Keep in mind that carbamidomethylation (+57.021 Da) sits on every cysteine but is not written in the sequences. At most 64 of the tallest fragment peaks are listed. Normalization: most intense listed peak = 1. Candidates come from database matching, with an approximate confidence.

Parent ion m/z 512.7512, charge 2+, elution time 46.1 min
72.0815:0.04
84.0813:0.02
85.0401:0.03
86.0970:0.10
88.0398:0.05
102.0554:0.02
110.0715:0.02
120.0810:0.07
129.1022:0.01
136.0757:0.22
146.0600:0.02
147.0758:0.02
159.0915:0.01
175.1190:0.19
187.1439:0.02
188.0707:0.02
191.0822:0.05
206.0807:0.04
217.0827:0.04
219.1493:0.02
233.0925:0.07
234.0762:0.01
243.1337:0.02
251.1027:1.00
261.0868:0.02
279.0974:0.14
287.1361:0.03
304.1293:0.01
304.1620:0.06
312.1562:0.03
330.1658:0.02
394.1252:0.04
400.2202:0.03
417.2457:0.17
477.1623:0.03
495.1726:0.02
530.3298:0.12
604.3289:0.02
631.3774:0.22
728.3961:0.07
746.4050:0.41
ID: DYDTIIER [99%]
Formula: C44H69N11O17
Monoisotopic mass: 1023.4873 Da
Backbone bonds with an ion: 6 of 7
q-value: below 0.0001
Protein: Elongation factor G (fusA, A0A4Y4B0X9)
Residues: 302-309
Fragment ions:
86.0970 imm(L/I)
88.0398 a1
102.0554 imm(E)
136.0757 imm(Y)
175.1190 y1
217.0827 int. DT
243.1337 int. IE
251.1027 a2
261.0868 b2-18
279.0974 b2
287.1361 y2-17
304.1620 y2
312.1562 int. DTI-18
330.1658 int. DTI
394.1252 b3
400.2202 y3-17
417.2457 y3
477.1623 b4-18
495.1726 b4
530.3298 y4
631.3774 y5
728.3961 y6-18
746.4050 y6

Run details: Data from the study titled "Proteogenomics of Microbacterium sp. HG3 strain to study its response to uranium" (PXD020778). Taxon: Microbacterium sp. Experimental condition: strain: HG3. Digested with trypsin. Instrument of acquisition: Q Exactive HF.